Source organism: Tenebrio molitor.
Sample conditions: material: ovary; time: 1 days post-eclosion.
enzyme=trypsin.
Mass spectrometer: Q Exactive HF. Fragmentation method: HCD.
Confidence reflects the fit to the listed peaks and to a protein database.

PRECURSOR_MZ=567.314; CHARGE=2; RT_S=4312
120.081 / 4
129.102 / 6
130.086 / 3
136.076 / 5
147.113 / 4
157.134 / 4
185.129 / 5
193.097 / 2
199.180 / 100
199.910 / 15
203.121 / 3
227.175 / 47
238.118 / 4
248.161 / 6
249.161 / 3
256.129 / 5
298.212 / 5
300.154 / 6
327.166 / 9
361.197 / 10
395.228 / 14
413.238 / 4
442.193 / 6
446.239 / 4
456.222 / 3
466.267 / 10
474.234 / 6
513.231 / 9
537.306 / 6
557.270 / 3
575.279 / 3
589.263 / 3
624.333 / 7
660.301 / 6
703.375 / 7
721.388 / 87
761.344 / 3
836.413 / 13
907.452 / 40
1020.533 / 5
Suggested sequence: LLADPSAAFTK
P(correct): 99%
Molecular formula: C52H84N12O16; Bond coverage: 10 of 10; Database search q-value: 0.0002; Protein match: Peroxiredoxin-5 (GEV33_002862, A0A8J6HSB9); Position in protein: 96-106; Observed mass: 1132.613 Da; Stretches of unproven order: none
Fragment assignments: y1 +K at 147.113 | y2 +T at 248.161 | y3 +F at 395.228 | y4 +A at 466.267 | y5 +A at 537.306 | y6 +S at 624.333 | y7 +P at 721.388 | y7^2 at 361.197 | y8 +D at 836.413 | y9 +A at 907.452 | y10 +L at 1020.533 | b2 +LL at 227.175 | b3 +A at 298.212 | b4 +D at 413.238 | y1-18 at 129.102 | y1-17 at 130.086 | y7-18 at 703.375 | a2 at 199.180 | int LA-28 at 157.134 | int LA at 185.129 | int PSA-18 at 238.118 | int PSA at 256.129 | int LAD at 300.154 | int PSAA at 327.166 | int PSAAF at 474.234 | int PSAAFT at 575.279 | imm(F) at 120.081